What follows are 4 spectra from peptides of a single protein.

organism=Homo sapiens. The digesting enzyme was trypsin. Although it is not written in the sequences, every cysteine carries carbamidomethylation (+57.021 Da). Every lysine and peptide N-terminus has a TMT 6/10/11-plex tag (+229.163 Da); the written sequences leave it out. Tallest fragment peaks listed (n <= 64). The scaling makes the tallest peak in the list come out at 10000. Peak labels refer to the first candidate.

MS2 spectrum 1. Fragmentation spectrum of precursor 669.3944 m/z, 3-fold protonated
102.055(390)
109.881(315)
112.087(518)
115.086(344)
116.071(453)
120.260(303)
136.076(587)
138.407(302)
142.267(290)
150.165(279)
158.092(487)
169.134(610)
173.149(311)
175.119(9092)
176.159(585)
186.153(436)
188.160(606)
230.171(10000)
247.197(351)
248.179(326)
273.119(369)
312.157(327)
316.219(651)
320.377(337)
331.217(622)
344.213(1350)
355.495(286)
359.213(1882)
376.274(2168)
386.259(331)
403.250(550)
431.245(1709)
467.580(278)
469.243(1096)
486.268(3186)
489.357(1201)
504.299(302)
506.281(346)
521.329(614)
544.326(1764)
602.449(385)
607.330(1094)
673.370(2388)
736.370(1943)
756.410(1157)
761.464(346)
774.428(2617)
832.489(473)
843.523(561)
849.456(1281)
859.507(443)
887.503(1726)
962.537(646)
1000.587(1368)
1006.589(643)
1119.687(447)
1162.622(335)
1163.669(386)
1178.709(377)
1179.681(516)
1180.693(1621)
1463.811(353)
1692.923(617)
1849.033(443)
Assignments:
175.119,y1 +R
486.268,y4 +PVD
843.523,y5 +K
1006.589,y6 +Y
1119.687,y7 +L
344.213,b1 +N
431.245,b2 +S
544.326,b3 +L
673.370,b4 +E
774.428,b5 +T
887.503,b6 +L
1000.587,b7 +L
158.092,y1-NH3
273.119,y2-NH3
469.243,y4-NH3
756.410,b5-H2O
316.219,a1
403.250,a2
859.507,a6
312.157,int. PVD
521.329,int. YK
102.055,Imm-E
112.087,Imm-R-NH3
136.076,Imm-Y
230.171,intact tag
Candidate peptides: {"NSLETLLYKPVDR": 0.99}

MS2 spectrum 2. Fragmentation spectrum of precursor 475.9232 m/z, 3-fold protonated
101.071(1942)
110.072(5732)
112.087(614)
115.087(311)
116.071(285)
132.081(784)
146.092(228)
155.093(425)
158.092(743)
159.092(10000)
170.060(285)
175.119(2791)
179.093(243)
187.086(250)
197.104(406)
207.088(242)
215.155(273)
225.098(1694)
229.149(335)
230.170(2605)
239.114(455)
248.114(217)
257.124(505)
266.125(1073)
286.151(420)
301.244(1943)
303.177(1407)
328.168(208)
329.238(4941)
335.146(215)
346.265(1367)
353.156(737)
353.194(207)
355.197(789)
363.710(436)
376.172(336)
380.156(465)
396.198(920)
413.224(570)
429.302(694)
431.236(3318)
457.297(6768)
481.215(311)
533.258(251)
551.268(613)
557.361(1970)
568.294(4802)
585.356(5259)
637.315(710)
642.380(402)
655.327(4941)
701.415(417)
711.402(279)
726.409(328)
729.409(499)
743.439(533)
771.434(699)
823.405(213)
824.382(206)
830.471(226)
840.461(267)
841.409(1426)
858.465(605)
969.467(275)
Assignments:
175.119,y1 +R
303.177,y2 +Q
431.236,y3 +Q
568.294,y4 +H
655.327,y5 +S
328.168,y5++
841.409,y6 +W
969.467,y7 +Q
329.238,b1 +V
457.297,b2 +Q
585.356,b3 +Q
771.434,b4 +W
858.465,b5 +S
158.092,y1-NH3
286.151,y2-NH3
413.224,y3-H2O
551.268,y4-NH3
637.315,y5-H2O
824.382,y6-NH3
840.461,b5-H2O
301.244,a1
429.302,a2
557.361,a3
743.439,a4
830.471,a5
197.104,int. SH-CO
207.088,int. SH-H2O
225.098,int. SH
257.124,int. QQ
266.125,int. HQ
335.146,int. SHQ-H2O
353.156,int. SHQ
481.215,int. SHQQ
101.071,Imm-Q
110.072,Imm-H
112.087,Imm-R-NH3
159.092,Imm-W
230.170,intact tag
Candidate peptides: {"VQQWSHQQR": 0.99}

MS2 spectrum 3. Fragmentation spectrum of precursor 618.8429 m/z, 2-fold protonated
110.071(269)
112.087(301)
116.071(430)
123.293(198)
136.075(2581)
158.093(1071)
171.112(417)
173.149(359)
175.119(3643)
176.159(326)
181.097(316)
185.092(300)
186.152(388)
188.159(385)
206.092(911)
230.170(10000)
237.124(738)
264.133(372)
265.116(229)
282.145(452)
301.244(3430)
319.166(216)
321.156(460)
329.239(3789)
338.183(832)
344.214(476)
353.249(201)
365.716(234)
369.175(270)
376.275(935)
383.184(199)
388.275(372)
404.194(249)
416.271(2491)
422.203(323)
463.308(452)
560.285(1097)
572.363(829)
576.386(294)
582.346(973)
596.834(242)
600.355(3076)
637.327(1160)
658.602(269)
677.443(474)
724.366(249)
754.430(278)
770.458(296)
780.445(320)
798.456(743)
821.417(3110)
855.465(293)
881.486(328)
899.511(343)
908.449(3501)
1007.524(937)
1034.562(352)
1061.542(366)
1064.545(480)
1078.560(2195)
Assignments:
175.119,y1 +R
338.183,y2 +Y
637.327,y5 +PTT
319.166,y5++
724.366,y6 +S
821.417,y7 +P
908.449,y8 +S
329.239,b1 +V
416.271,b2 +S
600.355,b4 +PS
798.456,b6 +PT
899.511,b7 +T
158.093,y1-NH3
321.156,y2-NH3
422.203,y3-NH3
582.346,b4-H2O
780.445,b6-H2O
881.486,b7-H2O
301.244,a1
388.275,a2
572.363,a4
770.458,a6
185.092,int. SP
264.133,int. PSP-H2O
282.145,int. PSP
369.175,int. SPSP
112.087,Imm-R-NH3
136.075,Imm-Y
230.170,intact tag
Candidate peptides: {"VSPSPTTYR": 0.99}

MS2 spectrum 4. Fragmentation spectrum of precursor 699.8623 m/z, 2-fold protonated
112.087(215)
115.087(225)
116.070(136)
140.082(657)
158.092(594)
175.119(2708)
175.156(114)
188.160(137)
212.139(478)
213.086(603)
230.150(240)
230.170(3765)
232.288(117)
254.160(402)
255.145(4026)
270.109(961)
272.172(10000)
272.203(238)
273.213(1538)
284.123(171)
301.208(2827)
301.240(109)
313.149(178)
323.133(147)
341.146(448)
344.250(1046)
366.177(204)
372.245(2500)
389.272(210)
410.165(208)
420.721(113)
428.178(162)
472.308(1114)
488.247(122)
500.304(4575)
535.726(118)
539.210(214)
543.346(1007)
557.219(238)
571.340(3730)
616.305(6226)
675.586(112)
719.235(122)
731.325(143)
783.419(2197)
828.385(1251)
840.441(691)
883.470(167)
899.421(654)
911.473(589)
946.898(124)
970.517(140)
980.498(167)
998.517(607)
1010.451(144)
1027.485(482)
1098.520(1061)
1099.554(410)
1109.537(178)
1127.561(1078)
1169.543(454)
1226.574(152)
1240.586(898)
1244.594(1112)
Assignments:
175.119,y1 +R
272.172,y2 +P
488.247,y4 +SE
616.305,y6 +GA
731.325,y7 +D
828.385,y8 +P
899.421,y9 +A
1027.485,y10 +Q
1098.520,y11 +A
301.208,b1 +A
372.245,b2 +A
500.304,b3 +Q
571.340,b4 +A
783.419,b6 +PD
840.441,b7 +G
911.473,b8 +A
998.517,b9 +S
1127.561,b10 +E
158.092,y1-NH3
254.160,y2-H2O
255.145,y2-NH3
1010.451,y10-NH3
980.498,b9-H2O
1109.537,b10-H2O
273.213,a1
344.250,a2
472.308,a3
543.346,a4
970.517,a9
1099.554,a10
213.086,int. PD
270.109,int. PDG
284.123,int. APD
341.146,int. APDG
428.178,int. PDGAS
557.219,int. PDGASE
112.087,Imm-R-NH3
230.170,intact tag
Candidate peptides: {"AAQAPDGASEPR": 0.99}

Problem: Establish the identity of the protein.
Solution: Breakpoint cluster region protein (BCR, P11274).

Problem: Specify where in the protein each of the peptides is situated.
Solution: AAQAPDGASEPR (80-91), VSPSPTTYR (353-361), VQQWSHQQR (568-576), NSLETLLYKPVDR (637-649).

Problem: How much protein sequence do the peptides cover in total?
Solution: The covered part amounts to 43 of 1271 residues (3%).